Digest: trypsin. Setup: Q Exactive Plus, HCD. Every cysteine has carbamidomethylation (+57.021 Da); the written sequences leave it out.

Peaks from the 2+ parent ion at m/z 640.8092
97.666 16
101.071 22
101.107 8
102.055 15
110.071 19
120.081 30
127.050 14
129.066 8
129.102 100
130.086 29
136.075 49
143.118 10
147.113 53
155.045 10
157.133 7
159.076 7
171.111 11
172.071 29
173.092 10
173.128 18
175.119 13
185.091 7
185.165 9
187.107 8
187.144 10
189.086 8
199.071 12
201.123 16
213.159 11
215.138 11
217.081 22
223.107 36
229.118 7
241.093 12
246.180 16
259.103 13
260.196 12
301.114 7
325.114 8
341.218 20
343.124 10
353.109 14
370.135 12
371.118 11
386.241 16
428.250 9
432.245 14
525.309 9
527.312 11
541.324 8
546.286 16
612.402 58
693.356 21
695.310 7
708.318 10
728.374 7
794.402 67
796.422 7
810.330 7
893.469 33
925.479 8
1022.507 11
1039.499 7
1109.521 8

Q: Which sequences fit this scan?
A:
1. GNSEVTFNGEVK, secure, 99%

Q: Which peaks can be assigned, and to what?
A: imm(K) = 101.107; imm(E) = 102.055; imm(F) = 120.081; y1-H2O = 129.102; y1-NH3 = 130.086; y1 = 147.113; b2-NH3 = 155.045; b2 = 172.071; b3-H2O = 241.093; y2 = 246.180; b3 = 259.103; NGE internal = 301.114; b4-H2O = 370.135; b4-NH3 = 371.118; y4 = 432.245; y5 = 546.286; y6 = 693.356; y7 = 794.402; y8 = 893.469; y9 = 1022.507

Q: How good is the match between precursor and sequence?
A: The deviation from the calculated m/z of 640.8095 is -0.5 ppm.